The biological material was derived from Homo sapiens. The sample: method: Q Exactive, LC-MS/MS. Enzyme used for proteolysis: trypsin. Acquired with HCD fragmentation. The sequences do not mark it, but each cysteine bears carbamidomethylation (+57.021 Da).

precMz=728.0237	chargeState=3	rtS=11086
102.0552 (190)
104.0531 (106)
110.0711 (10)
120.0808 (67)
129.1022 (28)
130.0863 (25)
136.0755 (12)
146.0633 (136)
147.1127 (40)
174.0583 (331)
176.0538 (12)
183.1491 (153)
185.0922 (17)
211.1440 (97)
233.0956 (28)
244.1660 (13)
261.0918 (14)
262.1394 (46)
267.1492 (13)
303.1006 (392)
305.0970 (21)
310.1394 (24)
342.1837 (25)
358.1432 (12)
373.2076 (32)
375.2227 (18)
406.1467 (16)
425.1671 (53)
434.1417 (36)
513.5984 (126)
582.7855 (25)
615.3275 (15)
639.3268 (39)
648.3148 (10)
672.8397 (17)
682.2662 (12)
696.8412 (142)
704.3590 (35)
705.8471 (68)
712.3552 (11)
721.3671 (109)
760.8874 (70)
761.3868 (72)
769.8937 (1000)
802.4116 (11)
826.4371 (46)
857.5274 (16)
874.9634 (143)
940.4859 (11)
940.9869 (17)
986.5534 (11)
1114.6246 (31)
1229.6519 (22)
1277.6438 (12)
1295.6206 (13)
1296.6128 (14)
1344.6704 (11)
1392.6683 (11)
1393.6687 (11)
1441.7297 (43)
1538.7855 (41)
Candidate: [Acetyl]-MEMPLPPDDQELRNVIDK - near certain, 99%
Chemical formula: C93H152N24O32S2 | Calculated monoisotopic mass: 2181.0446 Da | Mass error: +2.1 ppm | Matched intensity: 83% | Bonds covered: 14 of 17 | Protein: Calcium homeostasis endoplasmic reticulum protein (CHERP, Q8IWX8) | Location: 1-18 | Precursor neutral mass: 2181.049 Da
Explained peaks:
- y1, 147.1127
- y2, 262.1394
- y3, 375.2227
- y7, 857.5274
- y8, 986.5534
- y9, 1114.6246
- y10, 1229.6519
- y10^2, 615.3275
- y11, 1344.6704
- y11^2, 672.8397
- y12, 1441.7297
- y12^2, 721.3671
- y13, 1538.7855
- y13^2, 769.8937
- y14^2, 826.4371
- y15^2, 874.9634
- y16^2, 940.4859
- b1, 174.0583
- b2, 303.1006
- b3, 434.1417
- y1-H2O, 129.1022
- y1-NH3, 130.0863
- y12-H2O^2, 712.3552
- y13-H2O^2, 760.8874
- y13-NH3^2, 761.3868
- a1, 146.0633
- a3, 406.1467
- internal-PL-CO, 183.1491
- internal-PL, 211.1440
- internal-EM-CO, 233.0956
- internal-EM, 261.0918
- internal-PPD, 310.1394
- internal-MPL, 342.1837
- internal-EMP, 358.1432
- internal-PPDD, 425.1671
- internal-PPDDQE, 682.2662
- imm E, 102.0552
- imm M, 104.0531
- y16^2 isotope, 940.9869